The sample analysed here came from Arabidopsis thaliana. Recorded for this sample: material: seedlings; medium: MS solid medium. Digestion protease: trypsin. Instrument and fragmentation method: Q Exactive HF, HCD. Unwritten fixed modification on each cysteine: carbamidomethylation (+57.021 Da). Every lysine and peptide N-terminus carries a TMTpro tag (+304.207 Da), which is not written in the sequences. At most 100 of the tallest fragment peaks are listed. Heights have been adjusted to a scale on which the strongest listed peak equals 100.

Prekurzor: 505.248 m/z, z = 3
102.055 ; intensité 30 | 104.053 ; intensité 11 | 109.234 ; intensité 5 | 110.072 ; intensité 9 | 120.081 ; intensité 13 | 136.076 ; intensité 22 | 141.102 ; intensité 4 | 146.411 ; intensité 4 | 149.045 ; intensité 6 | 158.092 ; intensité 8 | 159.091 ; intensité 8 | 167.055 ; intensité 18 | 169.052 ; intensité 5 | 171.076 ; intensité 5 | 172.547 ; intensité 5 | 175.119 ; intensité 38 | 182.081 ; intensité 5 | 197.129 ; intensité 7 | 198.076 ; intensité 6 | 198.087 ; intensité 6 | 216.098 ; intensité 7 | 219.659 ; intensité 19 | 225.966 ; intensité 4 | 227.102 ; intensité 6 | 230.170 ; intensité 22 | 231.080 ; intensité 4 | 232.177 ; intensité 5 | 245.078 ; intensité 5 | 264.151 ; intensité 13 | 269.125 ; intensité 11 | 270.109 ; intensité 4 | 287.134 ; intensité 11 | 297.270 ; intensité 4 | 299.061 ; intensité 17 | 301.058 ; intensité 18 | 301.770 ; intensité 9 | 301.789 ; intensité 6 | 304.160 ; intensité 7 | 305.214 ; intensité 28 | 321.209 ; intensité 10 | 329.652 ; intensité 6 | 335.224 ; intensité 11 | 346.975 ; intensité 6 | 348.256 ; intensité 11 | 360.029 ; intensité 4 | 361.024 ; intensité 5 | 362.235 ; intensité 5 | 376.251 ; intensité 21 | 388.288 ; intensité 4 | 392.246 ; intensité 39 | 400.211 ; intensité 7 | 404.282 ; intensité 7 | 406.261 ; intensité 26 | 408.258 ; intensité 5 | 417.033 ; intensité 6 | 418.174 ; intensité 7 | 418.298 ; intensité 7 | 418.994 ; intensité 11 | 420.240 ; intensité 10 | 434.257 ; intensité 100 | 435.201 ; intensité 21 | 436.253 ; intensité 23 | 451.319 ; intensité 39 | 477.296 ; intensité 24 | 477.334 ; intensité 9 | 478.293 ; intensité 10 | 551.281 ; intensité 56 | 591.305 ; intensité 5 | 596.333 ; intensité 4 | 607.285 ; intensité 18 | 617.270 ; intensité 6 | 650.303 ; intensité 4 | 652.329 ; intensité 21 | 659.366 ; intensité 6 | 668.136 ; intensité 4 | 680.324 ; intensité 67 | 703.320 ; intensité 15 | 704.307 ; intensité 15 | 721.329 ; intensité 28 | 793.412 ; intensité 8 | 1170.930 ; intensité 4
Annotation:
680.324 b3
551.281 b2
175.119 y1
102.055 immonium E
721.329 y6
305.214 cleaved tag
436.253 b1
652.329 a3
435.201 y3
607.285 y5
704.307 y6-NH3
703.320 y6-H2O
104.053 immonium M
287.134 y2-NH3
158.092 y1-NH3
793.412 b4
418.174 y3-NH3
304.160 y2
408.258 a1
Best candidate: MDEINTAMER
Reliability: secure, 99%
Elemental formula: C55[13C]7H105N15[15N]2O22S2; Theoretical neutral mass: 1512.7237 Da; Matched intensity: 38%; Backbone bonds with an ion: 8 of 9; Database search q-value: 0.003; Precursor neutral mass: 1512.722 Da; Order taken from the database: T6-A7